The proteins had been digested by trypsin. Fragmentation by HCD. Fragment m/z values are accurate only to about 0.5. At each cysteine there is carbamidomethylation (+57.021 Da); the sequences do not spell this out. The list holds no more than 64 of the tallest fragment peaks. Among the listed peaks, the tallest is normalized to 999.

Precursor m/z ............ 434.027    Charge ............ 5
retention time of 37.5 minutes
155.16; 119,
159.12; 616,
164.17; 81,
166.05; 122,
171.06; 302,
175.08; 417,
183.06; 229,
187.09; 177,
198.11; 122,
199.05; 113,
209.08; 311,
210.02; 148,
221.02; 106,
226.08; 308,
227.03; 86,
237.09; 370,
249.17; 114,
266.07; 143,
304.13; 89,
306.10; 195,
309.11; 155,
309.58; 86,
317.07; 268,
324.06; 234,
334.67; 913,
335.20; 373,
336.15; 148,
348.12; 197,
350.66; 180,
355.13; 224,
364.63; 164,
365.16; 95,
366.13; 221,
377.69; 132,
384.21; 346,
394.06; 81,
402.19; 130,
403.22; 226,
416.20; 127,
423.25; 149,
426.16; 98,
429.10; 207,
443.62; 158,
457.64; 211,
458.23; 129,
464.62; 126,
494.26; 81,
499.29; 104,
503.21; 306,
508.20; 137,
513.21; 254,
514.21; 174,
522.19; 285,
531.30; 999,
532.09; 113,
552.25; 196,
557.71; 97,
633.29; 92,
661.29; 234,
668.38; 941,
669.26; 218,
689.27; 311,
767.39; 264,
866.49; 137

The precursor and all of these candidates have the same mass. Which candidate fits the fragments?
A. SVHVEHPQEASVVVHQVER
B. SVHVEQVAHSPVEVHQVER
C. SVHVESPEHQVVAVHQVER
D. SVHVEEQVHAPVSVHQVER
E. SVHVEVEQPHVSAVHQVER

A, SVHVEHPQEASVVVHQVER. Matches (b and y ions) = 20 for A, 17 for B, 15 for C, 14 for D and 17 for E.

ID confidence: confident, 99%
Labelled peaks: y1 at 175.08 | y2 at 304.13 | y3 at 403.22 | y4 at 531.30 | y5 at 668.38 | y5++ at 334.67 | y6 at 767.39 | y6++ at 384.21 | y7 at 866.49 | b2 at 187.09 | b3 at 324.06 | b4 at 423.25 | b5 at 552.25 | b6 at 689.27 | b9++ at 522.19 | b10++ at 557.71 | b3-H2O at 306.10 | a2 at 159.12 | y4-H2O or b9-H2O++ at 513.21 | y5 isotope at 669.26